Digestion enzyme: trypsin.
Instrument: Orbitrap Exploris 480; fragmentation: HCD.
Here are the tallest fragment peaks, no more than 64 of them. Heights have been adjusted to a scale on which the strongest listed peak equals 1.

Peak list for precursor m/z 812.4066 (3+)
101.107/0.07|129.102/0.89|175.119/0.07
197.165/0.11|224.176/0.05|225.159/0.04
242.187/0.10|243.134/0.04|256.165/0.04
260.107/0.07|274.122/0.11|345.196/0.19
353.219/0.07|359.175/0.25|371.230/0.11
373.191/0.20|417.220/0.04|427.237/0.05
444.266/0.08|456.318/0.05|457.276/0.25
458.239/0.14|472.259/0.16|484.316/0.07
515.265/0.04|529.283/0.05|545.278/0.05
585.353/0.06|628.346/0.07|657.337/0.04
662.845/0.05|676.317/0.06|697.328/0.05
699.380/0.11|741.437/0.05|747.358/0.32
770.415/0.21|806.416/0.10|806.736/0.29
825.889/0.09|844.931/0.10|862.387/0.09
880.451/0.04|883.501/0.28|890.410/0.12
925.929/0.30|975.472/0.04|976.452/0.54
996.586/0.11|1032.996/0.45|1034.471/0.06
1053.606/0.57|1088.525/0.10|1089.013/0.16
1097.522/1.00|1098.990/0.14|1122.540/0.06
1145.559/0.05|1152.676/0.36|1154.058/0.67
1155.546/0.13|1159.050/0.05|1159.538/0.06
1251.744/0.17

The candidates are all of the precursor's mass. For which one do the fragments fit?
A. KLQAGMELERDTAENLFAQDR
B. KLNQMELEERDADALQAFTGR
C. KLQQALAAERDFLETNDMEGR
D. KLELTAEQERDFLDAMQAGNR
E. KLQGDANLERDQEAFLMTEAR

Answer D: KLELTAEQERDFLDAMQAGNR.

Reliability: confident, 99%
Peak assignments: 101.107 = a1, 175.119 = y1, 224.176 = b2-H2O, 225.159 = b2-NH3, 242.187 = b2, 243.134 = internal LE, 260.107 = internal MQ, 353.219 = b3-H2O, 371.230 = b3, 417.220 = y4, 456.318 = a4, 484.316 = b4, 545.278 = y5, 657.337 = b11²⁺, 676.317 = y6, 747.358 = y7, 806.736 = parent-NH3³⁺, 825.889 = y14²⁺, 844.931 = b14²⁺, 862.387 = y8, 880.451 = b15²⁺, 890.410 = y15²⁺, 925.929 = y16²⁺, 975.472 = y9, 976.452 = y17²⁺, 1032.996 = y18²⁺, 1089.013 = y19-NH3²⁺, 1097.522 = y19²⁺, 1122.540 = y10, 1154.058 = y20²⁺
Probable co-eluting peptide: ICGVVVGIIANQPNVK, charge 2, m/z 812.47; its peaks: 274.122 = b3, 373.191 = b4, 457.276 = y4, 472.259 = b5, 628.346 = b7, 699.380 = y6, 741.437 = b8, 770.415 = y7, 883.501 = y8, 996.586 = y9, 1053.606 = y10, 1152.676 = y11, 1251.744 = y12